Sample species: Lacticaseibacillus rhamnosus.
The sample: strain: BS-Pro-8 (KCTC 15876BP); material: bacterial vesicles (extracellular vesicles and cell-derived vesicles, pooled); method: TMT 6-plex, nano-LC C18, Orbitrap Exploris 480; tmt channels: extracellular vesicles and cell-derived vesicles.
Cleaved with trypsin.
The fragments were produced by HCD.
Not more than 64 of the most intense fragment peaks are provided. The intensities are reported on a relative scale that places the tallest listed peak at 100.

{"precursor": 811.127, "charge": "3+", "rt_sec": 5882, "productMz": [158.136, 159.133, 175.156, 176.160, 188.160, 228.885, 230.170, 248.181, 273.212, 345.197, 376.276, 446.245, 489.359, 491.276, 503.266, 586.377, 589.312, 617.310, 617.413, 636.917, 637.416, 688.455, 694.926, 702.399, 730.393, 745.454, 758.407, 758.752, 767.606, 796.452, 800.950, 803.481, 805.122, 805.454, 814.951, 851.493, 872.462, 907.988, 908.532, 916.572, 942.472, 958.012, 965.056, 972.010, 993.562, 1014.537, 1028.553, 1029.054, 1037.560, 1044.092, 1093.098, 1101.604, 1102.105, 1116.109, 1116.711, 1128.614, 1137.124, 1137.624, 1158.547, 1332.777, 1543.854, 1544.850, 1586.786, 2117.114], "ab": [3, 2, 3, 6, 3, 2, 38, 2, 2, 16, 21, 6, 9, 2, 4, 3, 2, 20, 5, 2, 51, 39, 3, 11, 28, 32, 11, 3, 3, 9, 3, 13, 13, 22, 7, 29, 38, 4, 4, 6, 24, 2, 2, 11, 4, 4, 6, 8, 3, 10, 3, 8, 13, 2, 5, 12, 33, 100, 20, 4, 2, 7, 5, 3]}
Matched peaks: 230.170 = tag ion | 345.197 = b1 | 376.276 = y1 | 446.245 = b2 | 489.359 = y2 | 503.266 = b3 | 586.377 = internal DK(+229.16)L | 589.312 = a4 | 617.310 = b4 | 617.413 = y3 | 637.416 = y7(2+) | 688.455 = y4 | 694.926 = y8(2+) | 702.399 = a5 | 730.393 = b5 | 745.454 = y9(2+) | 758.407 = b10(2+) | 803.481 = y5 | 805.122 = precursor-H2O(3+) | 805.454 = precursor-NH3(3+) | 814.951 = b11(2+) | 851.493 = y11(2+) | 872.462 = b12(2+) | 907.988 = b13(2+) | 916.572 = y6 | 942.472 = b7 | 965.056 = y13(2+) | 972.010 = b14(2+) | 993.562 = y14(2+) | 1028.553 = b15(2+) | 1029.054 = b15(2+) M+1 | 1044.092 = y15(2+) | 1158.547 = b9
Possible sequences: {"(+229.16)-DTGNLPDTDK(+229.16)LDAQIK(+229.16)": "near certain"}
Mods: a TMT 6/10/11-plex tag on the N-terminus, a TMT 6/10/11-plex tag on K10 and a TMT 6/10/11-plex tag on K16; Theoretical neutral mass: 2430.3575 Da; Bond coverage: 14 of 15; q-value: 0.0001; Taxon: Lacticaseibacillus rhamnosus; Measured neutral mass: 2430.359 Da; Order not shown by the fragments: P6-D7